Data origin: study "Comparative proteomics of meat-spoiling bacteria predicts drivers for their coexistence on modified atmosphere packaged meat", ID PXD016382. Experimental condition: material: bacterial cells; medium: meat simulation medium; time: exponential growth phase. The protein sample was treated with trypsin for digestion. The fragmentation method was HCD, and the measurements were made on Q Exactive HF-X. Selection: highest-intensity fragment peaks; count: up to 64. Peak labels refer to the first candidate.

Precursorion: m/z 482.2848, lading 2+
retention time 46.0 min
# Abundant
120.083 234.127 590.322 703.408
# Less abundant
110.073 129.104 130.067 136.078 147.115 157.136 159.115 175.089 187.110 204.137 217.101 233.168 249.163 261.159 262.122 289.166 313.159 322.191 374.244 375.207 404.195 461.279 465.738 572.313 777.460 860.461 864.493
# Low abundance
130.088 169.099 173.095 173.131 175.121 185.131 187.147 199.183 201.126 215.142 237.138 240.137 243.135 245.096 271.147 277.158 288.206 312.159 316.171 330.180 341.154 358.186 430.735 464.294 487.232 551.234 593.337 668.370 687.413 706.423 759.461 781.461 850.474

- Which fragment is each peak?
  147.12 y(1), 464.29 y(4), 593.34 y(5), 706.42 y(6), 777.46 y(7), 864.49 y(8), 187.11 b(2), 129.10 y(1)-H2O, 130.09 y(1)-NH3, 169.10 b(2)-H2O, 240.14 b(3)-H2O, 159.12 a(2), 120.08 immonium F

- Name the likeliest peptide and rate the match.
  VSAIEFAVK 0.99
Probably mixed in: NFIESLGGK (2+, m/z 482.76): 204.14 y(2), 261.16 y(3), 262.12 b(2), 374.24 y(4), 375.21 b(3), 461.28 y(5), 590.32 y(6), 703.41 y(7), 850.47 y(8)